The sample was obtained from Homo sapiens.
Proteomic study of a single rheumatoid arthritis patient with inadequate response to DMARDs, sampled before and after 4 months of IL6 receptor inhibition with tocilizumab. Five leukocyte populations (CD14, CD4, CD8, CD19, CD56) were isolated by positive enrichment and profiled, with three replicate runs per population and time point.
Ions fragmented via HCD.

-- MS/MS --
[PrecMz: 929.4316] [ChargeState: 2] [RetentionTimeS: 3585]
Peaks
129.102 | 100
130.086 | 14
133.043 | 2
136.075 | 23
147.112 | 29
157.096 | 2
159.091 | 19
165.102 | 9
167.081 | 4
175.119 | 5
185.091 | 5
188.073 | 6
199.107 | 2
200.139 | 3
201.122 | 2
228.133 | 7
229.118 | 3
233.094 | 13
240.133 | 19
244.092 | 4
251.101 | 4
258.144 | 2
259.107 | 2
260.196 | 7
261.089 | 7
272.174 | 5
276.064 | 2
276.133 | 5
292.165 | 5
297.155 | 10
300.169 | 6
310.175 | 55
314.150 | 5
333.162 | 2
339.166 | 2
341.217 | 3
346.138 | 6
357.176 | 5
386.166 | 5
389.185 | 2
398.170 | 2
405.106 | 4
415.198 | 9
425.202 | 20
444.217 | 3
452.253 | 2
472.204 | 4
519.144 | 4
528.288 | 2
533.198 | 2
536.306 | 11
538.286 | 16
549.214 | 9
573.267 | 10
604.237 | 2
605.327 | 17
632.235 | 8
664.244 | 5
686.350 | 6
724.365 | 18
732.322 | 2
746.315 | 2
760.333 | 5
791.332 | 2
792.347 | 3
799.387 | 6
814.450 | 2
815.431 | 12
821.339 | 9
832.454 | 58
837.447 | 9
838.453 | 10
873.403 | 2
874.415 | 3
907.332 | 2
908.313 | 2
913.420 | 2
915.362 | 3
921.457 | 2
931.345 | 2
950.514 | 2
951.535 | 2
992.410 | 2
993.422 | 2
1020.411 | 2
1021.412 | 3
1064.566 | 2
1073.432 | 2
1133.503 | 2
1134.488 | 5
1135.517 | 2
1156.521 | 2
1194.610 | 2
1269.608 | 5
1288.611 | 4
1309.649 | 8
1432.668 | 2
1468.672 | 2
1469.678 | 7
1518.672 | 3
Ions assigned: 129.102 = y1-H2O, 310.175 = y2, 147.112 = y1, 136.075 = Imm-Y, 425.202 = y3, 159.091 = Imm-W, 724.365 = y5, 538.286 = y4, 130.086 = y1-NH3, 233.094 = a2, 838.453 = y6 iso1, 415.198 = int WLD, 837.447 = y6, 549.214 = b4, 261.089 = b2, 1469.678 = y11 iso1, 292.165 = y2-H2O, 357.176 = int ENI, 664.244 = b5, 472.204 = int DENI, 405.106 = int C[+57.0215]DE, 1021.412 = b8 iso1, 341.217 = int NIL, 1432.668 = b11, 133.043 = Imm-C(cam), 907.332 = b7, 389.185 = b3, 1468.672 = y11, 1133.503 = b9, 993.422 = a8 iso1, 339.166 = int ENI-H2O, 1064.566 = y8, 992.410 = a8, 1020.411 = b8, 533.198 = int EKC[+57.0215]D
Candidate: MEKC[+57.0215]DENILWLDYK via the M+1 peak
P(correct): 0.85
Mods: carbamidomethylation on C4
Share of listed intensity explained: 54%
Protein: Pyruvate kinase PKM (PKM, P14618)
Neutral mass: 1856.849 Da (M+1 peak)
Order not fixed by the main ion series: M1-E2